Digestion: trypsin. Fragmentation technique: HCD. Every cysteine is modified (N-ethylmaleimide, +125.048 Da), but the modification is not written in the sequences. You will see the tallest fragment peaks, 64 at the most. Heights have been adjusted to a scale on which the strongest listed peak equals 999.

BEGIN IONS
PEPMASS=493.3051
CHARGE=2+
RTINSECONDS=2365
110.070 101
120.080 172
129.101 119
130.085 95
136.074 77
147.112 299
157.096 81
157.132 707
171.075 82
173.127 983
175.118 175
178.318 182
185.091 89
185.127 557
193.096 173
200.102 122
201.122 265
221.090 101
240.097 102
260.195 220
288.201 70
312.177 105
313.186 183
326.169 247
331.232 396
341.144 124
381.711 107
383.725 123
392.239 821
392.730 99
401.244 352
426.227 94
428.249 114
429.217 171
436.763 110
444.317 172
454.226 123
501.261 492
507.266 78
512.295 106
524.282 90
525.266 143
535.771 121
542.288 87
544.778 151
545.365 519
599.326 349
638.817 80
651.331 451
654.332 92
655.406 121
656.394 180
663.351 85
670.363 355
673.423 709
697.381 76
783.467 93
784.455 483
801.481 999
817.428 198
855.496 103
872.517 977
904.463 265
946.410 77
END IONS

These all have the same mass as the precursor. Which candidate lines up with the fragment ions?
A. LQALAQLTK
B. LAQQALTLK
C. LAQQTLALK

Answer: C
The matched b and y ions number 5 for A, 10 for B and 13 for C.

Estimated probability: 99%
Fragment ions:
129.101	y1-H2O
130.085	y1-NH3
147.112	y1
157.132	a2
185.127	b2
200.102	int(AQ)
260.195	y2
313.186	b3
331.232	y3
392.239	y7-H2O++
392.730	y7-NH3++
401.244	y7++
428.249	y8-NH3++
436.763	y8++
444.317	y4
524.282	b5-H2O
525.266	b5-NH3
542.288	b5
545.365	y5
655.406	y6-H2O
656.394	y6-NH3
673.423	y6
783.467	y7-H2O
784.455	y7-NH3
801.481	y7
855.496	y8-NH3
872.517	y8